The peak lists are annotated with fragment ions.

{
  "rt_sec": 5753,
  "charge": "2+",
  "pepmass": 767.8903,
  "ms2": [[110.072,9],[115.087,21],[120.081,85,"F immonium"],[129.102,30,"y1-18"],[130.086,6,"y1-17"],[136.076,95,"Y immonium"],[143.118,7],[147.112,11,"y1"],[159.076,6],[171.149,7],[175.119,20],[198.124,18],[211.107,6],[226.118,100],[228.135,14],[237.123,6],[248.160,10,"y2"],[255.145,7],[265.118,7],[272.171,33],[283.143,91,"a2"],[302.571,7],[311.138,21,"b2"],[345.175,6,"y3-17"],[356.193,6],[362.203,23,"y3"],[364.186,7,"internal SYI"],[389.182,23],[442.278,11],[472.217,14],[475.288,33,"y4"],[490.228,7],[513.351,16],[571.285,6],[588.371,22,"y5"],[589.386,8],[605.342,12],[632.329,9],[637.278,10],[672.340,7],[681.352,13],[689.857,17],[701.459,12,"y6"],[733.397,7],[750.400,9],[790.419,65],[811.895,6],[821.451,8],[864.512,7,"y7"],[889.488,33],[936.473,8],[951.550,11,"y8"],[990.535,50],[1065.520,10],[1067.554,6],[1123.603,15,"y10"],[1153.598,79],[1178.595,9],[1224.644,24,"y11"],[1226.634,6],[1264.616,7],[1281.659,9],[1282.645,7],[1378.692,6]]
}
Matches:
- FYTGDSYIILNTK	confident, 99%
Chemical formula: C72H107N15O22
Protein match: Uncharacterized protein (GEV33_005879, A0A8J6HLK9)
Residues: 35-47
Measured neutral mass: 1533.766 Da
Likely co-fragmented peptide: GVPQYTVGQYGIPR, 2+, precursor 767.91. Ions: 175.119 = y1; 272.171 = y2; 442.278 = y4; 605.342 = y5; 733.397 = y6; 790.419 = y7; 889.488 = y8; 990.535 = y9; 1153.598 = y10; 1281.659 = y11

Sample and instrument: Taxon: Tenebrio molitor. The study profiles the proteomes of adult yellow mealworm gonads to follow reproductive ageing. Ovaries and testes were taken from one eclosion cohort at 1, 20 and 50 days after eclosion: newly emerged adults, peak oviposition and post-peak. The sample: material: ovary; time: 1 days post-eclosion. enzyme=trypsin. Fragmentation by HCD; spectra measured on Q Exactive HF.